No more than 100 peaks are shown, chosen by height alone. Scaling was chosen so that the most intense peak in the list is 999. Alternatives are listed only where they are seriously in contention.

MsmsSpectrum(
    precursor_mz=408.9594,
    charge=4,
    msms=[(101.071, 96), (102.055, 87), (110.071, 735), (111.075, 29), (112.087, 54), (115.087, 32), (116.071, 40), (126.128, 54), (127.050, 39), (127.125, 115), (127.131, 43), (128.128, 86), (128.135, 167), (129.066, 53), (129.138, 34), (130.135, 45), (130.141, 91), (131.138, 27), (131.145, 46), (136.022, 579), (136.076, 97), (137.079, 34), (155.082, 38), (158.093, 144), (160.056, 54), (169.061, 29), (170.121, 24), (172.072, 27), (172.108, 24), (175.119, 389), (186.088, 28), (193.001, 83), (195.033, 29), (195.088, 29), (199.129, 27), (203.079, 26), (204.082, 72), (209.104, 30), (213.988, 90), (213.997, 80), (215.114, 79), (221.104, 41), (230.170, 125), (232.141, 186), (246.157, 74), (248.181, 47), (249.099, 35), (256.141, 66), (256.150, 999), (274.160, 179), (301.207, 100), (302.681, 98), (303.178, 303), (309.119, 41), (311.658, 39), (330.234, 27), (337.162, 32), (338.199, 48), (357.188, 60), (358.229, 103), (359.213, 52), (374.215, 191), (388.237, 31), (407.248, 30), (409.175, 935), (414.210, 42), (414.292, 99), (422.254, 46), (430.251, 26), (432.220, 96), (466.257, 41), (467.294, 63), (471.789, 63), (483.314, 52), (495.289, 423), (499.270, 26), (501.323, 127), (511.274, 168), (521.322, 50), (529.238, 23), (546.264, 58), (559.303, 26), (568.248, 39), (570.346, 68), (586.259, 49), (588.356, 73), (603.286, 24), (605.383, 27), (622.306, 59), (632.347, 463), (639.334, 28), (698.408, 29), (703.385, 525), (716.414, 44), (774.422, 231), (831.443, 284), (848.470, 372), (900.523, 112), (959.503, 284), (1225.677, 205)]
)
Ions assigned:
m/z 101.07: imm(Q)
m/z 102.06: imm(E)
m/z 110.07: imm(H)
m/z 111.08: imm(H)+i
m/z 112.09: imm(R-NH3)
m/z 126.13: reporter ion
m/z 127.13: reporter ion
m/z 127.13: reporter ion
m/z 128.13: reporter ion
m/z 128.14: reporter ion
m/z 129.07: int(AG)
m/z 129.14: reporter ion
m/z 130.14: reporter ion
m/z 130.14: reporter ion
m/z 131.14: reporter ion
m/z 131.15: reporter ion
m/z 158.09: y1-NH3
m/z 172.07: int(GN)
m/z 175.12: y1
m/z 186.09: int(GQ)
m/z 209.10: int(AH)
m/z 215.11: y2-NH3
m/z 230.17: intact tag
m/z 232.14: y2
m/z 303.18: y3
m/z 330.23: a2
m/z 337.16: int(HAAG)
m/z 358.23: b2
m/z 414.21: y4-H2O
m/z 432.22: y4
m/z 467.29: a3
m/z 495.29: b3
m/z 529.24: y5-NH3
m/z 546.26: y5
m/z 586.26: y6-NH3
m/z 603.29: y6
m/z 632.35: b4
m/z 703.39: b5
m/z 774.42: b6
m/z 831.44: b7
m/z 959.50: b8
Best match: [TMT6plex]-GAHHAAGQAGNEAGR
P(correct): 0.99
Molecular formula: C63[13C]4H106N25[15N]O22; Theoretical neutral mass: 1631.8080 Da; Precursor error: +0.3 ppm; Bonds covered: 13 of 14; Precursor neutral mass: 1631.808 Da; Specificity: one end was not made by the enzyme; Stretches of unproven order: G1-A2

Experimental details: The origin of the sample is Homo sapiens. Conditions of this sample: material: esophageal biopsy; multiplexed: Barrett's esophagus, paired adjacent normal and non-Barrett's control biopsies. The protease here was trypsin. Analysis was carried out on Q Exactive HF-X. These are deconvoluted peaks, so an ion of higher charge, the precursor included, can appear at its 1+ m/z.